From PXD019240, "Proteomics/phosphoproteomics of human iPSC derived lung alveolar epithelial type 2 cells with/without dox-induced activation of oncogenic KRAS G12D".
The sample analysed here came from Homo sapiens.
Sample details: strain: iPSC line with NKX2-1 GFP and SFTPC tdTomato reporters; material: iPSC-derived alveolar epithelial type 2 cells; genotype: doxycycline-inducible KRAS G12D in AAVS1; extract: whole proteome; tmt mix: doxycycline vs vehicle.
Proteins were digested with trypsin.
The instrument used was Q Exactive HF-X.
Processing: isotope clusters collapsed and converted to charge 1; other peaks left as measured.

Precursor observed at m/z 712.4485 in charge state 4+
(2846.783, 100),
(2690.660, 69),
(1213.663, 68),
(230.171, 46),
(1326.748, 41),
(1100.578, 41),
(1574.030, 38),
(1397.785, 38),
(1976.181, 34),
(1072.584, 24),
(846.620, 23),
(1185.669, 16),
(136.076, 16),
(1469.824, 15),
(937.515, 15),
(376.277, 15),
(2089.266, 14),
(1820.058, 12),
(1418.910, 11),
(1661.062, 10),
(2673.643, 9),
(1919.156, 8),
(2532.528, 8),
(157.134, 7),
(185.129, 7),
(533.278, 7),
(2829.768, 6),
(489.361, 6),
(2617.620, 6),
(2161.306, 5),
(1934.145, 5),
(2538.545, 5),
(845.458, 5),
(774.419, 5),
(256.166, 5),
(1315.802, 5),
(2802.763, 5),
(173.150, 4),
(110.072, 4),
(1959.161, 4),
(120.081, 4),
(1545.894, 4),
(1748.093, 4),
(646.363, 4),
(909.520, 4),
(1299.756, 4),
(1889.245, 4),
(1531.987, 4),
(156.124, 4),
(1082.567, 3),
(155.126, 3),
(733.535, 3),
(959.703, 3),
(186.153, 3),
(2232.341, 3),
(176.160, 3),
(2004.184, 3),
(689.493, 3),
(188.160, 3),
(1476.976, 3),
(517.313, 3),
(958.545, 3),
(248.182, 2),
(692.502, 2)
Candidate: [+229.1629]-LK[+229.1629]SSELQAIK[+229.1629]TELTQIK[+229.1629] (fairly high)
PTMs: a TMT 6/10/11-plex tag on the N-terminus, a TMT 6/10/11-plex tag on K2, a TMT 6/10/11-plex tag on K10 and a TMT 6/10/11-plex tag on K17 | Molecular formula: C117[13C]16H232N26[15N]4O36 | Error: -0.5 ppm | Bonds covered: 4 of 16 | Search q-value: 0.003 | From protein: RNA-binding protein Raly (RALY, Q9UKM9) | Location: 182-198 | Organism: Homo sapiens | Order not shown by the fragments: L1-A8, K10-Q15
Peak labels:
- cleaved tag, 230.171
- y1+, 376.277
- y2+, 489.361
- b8+, 1315.802
- y8+, 1418.910
- y9+, 1531.987
- p+, 2846.783